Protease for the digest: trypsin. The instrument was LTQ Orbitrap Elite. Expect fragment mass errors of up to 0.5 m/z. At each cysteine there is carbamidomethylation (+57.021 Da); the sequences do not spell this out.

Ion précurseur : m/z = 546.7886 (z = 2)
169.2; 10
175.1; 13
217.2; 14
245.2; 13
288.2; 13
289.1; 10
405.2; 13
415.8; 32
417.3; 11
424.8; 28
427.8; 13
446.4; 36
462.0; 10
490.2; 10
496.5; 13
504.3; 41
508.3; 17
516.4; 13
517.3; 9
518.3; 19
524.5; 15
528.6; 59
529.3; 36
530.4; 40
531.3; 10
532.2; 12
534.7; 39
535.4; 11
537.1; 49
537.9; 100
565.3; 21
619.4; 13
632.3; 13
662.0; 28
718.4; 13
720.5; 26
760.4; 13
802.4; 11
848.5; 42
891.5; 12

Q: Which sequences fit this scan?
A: LMQTTTELR - firm, 99%

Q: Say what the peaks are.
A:
175.1 → y1
288.2 → y2
417.3 → y3
518.3 → y4
619.4 → y5
720.5 → y6
848.5 → y7
424.8 → y7^2
245.2 → b2
217.2 → a2
537.9 → precursor-H2O^2

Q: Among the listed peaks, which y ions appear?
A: y1, y2, y3, y4, y5, y6 and y7.